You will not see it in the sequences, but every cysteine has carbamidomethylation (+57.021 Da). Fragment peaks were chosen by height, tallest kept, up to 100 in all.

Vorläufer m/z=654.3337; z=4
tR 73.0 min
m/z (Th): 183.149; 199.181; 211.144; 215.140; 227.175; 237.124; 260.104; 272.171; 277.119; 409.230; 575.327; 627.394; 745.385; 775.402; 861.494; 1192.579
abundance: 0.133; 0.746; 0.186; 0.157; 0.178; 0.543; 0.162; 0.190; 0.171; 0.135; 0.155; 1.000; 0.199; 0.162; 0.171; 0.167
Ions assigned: 627.394 = y5 | 861.494 = y7 +SF | 1192.579 = y10 +SDE | 227.175 = b2 +IL | 199.181 = a2 | 183.149 = internal PI-CO | 211.144 = internal PI | 215.140 = internal LT
Best match: ILTYNNFGEKLESDESFPIRNK
Confidence: 60%
Other candidates: none in contention

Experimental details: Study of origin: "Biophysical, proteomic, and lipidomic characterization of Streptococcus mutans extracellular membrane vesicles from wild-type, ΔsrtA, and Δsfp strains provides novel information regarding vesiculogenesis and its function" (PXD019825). Organism of origin: Streptococcus mutans serotype C. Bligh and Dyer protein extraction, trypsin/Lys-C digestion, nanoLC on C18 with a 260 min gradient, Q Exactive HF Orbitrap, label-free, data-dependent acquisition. Conditions of this sample: material: cytoplasmic membrane; medium: Terleckyj defined medium; genotype: srtA deletion. Digestion enzyme: trypsin. Acquisition was done on Q Exactive HF.